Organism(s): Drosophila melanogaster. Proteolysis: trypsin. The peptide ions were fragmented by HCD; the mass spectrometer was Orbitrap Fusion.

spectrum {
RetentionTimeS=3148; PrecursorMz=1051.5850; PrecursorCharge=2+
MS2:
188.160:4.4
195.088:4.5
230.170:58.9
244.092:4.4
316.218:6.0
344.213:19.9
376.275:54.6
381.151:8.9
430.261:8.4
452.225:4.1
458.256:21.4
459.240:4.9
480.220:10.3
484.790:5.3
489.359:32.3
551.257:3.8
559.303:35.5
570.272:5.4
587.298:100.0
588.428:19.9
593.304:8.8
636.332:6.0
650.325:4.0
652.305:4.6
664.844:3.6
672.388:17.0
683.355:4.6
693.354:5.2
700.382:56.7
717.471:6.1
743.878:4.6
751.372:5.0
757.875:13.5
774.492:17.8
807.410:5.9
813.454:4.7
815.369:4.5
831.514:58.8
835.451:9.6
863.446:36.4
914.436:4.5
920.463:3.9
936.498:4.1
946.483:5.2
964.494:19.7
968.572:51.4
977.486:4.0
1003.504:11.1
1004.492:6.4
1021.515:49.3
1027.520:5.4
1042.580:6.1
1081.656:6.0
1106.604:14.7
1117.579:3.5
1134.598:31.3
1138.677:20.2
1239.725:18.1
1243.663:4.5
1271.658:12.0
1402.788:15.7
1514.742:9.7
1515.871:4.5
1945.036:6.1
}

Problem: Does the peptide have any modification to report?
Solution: Yes, modified as follows: a TMT 6/10/11-plex tag on the N-terminus and a TMT 6/10/11-plex tag on K15.

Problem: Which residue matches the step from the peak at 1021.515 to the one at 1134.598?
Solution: Gap 113.083: leucine or isoleucine (L/I), residue mass 113.084.

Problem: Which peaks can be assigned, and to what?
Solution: 376.28 (y1 +K[TMT6plex]), 489.36 (y2 +I), 588.43 (y3 +V), 717.47 (y4 +E), 774.49 (y5 +G), 831.51 (y6 +G), 968.57 (y7 +H), 484.79 (y7^2+), 1081.66 (y8 +I), 1138.68 (y9 +G), 1239.73 (y10 +T), 1402.79 (y11 +Y), 1515.87 (y12 +I), 344.21 (b1 +[TMT6plex]-N), 458.26 (b2 +N), 587.30 (b3 +E), 700.38 (b4 +I), 863.45 (b5 +Y), 964.49 (b6 +T), 1021.52 (b7 +G), 1134.60 (b8 +I), 1271.66 (b9 +H), 636.33 (b9^2+), 664.84 (b10^2+ +G), 693.35 (b11^2+ +G), 1514.74 (b12 +E), 757.88 (b12^2+), 807.41 (b13^2+ +V), 570.27 (b3-17), 683.36 (b4-17), 946.48 (b6-18), 1003.50 (b7-18), 1004.49 (b7-17), 1117.58 (b8-17), 316.22 (a1), 430.26 (a2), 559.30 (a3), 672.39 (a4), 835.45 (a5), 936.50 (a6), 1106.60 (a8), 1243.66 (a9), 1042.58 (p-18^2+), 195.09 (internal HG), 244.09 (internal NE), 381.15 (internal HGGE), 230.17 (cleaved tag)

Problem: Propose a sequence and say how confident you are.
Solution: [TMT6plex]-NNEIYTGIHGGEVIK[TMT6plex]
Chance of being right: 0.99
Other contenders: -

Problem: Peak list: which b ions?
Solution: b1, b2, b3, b4, b5, b6, b7, b8, b9, b10, b11, b12 and b13.